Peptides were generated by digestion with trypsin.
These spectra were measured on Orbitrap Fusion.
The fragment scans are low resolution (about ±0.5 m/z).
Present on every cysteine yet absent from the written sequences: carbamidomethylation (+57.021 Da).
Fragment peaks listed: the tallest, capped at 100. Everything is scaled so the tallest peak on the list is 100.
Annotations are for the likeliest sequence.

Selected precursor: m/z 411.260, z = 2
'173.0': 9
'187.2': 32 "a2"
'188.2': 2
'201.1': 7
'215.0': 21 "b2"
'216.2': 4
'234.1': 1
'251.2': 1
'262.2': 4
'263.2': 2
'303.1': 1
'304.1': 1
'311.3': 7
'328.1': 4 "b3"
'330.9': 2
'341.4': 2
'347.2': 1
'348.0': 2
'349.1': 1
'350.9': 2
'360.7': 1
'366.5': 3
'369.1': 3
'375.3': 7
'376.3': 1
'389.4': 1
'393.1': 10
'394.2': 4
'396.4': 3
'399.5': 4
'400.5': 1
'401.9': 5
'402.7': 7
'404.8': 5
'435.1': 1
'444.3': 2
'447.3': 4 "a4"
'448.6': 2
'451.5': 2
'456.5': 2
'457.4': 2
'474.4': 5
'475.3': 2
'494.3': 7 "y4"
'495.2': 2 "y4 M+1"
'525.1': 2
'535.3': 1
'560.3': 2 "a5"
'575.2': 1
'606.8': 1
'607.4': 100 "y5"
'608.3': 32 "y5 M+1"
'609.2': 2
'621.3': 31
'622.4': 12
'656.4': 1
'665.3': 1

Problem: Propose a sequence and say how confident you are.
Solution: TILFLSK - 0.95